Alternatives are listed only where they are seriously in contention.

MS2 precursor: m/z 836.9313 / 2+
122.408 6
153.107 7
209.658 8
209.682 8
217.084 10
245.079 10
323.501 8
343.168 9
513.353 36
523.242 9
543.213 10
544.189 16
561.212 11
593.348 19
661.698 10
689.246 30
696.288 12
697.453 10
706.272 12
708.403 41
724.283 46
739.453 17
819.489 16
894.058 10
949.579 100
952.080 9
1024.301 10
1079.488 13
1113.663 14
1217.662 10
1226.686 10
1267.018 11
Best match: TTDENYIPPEIRPK
ID confidence: 0.90
PTMs: none | Formula: C74H117N19O25 | Calculated monoisotopic mass: 1671.8468 Da | Precursor mass error: +0.7 ppm | Taxon: Trichoplusia ni | Neutral mass: 1671.848 Da | Order taken from the database: T1-E4, I7-P8, P9-E10, I11-K14
Peak annotations: 217.084: internal-TD | 245.079: internal-DE | 513.353: y4 | 543.213: b5-H2O | 544.189: b5-NH3 | 561.212: b5 | 696.288: a6 | 706.272: b6-H2O | 724.283: b6 | 739.453: y6 | 949.579: y8 | 1226.686: y10

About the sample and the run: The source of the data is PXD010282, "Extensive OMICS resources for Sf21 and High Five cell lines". Organisms in this study: Spodoptera frugiperda and Trichoplusia ni. Sample conditions: strain: High Five; material: cells; extract: tryptic peptides, high pH reversed-phase prefractionated; method: MaxQuant Andromeda peak list, HCD FTMS. Protein cleavage by trypsin. Fragment peaks have been charge-reduced to 1+ wherever their charge could be determined.